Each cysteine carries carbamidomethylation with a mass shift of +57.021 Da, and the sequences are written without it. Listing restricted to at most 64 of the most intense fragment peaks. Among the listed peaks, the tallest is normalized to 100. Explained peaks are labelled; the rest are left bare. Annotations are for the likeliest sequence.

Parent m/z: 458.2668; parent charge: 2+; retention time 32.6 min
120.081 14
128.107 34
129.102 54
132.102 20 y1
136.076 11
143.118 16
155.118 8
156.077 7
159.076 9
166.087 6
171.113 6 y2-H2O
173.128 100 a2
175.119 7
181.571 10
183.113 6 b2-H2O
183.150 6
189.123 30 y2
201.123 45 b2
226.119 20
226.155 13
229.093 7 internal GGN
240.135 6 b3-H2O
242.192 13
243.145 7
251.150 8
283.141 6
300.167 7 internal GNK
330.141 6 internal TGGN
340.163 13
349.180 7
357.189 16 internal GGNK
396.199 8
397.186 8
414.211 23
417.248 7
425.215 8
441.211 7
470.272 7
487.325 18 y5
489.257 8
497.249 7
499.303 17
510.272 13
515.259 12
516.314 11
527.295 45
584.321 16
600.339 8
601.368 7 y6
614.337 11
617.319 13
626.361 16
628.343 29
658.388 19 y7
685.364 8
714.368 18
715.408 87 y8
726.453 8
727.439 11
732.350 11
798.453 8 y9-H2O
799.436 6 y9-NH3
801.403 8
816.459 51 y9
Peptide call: VTGGNKGIGL 99%
Molecular formula: C39H70N12O13 | Monoisotopic mass: 914.5185 Da | Cleavages seen: 7 of 9 | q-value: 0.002 | From protein: Carbonyl reductase [NADPH] 1 (CBR1, P16152) | Position in protein: 10-19 | Taxon: Homo sapiens | Precursor neutral mass: 914.519 Da | Order not shown by the fragments: K6-I8

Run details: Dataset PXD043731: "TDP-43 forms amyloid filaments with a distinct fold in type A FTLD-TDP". organism=Homo sapiens. Proteins were digested with chymotrypsin. Instrument used: Orbitrap Eclipse. Fragmentation used: HCD.